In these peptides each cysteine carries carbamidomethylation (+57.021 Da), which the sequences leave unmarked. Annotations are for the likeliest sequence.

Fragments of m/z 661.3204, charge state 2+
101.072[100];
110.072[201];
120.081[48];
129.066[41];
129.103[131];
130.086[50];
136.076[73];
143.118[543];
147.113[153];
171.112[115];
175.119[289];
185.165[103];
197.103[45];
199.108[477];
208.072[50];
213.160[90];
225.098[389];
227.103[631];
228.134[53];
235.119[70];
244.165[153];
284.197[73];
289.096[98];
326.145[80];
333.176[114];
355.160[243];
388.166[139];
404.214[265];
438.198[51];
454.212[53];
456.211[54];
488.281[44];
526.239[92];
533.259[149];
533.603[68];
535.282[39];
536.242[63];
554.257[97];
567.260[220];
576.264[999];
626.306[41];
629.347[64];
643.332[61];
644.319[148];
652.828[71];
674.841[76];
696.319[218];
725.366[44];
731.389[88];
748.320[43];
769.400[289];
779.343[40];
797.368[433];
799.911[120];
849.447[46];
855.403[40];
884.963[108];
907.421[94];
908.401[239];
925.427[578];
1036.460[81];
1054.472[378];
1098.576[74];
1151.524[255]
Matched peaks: y1 (147.113); y3 (333.176); y4 (404.214); y5 (533.259); y6 (696.319); y7 (797.368); y8 (925.427); y9 (1054.472); y10 (1151.524); y10 2+ (576.264); b2 (171.112); y1-H2O (129.103); y1-NH3 (130.086); y8-H2O (907.421); y8-NH3 (908.401); y8-H2O 2+ (454.212); y9-H2O (1036.460); y10-H2O 2+ (567.260); a2 (143.118); internal AG (129.066); internal PE-CO (199.108); internal PE (227.103); internal PEQ (355.160); internal PEQT (456.211); internal PEQTYE (748.320); Q immonium (101.072); Y immonium (136.076)
Peptide call: GLPEQTYEAGEK
Estimated confidence: near certain, 99%
Next best: none found
PTMs: none
Elemental formula: C57H88N14O22
Calculated mass: 1320.6198 Da
Share of listed intensity explained: 65%
Bond coverage: 9 of 11
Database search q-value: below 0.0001
Neutral mass: 1320.626 Da
Residues whose order the peaks leave open: G1-L2, G10-E11

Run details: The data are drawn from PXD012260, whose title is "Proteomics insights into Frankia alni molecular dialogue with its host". The sample originates from Frankia alni ACN14a. Recorded for this sample: strain: ACN14a. Enzymatic digestion was performed using trypsin. Run on Q Exactive.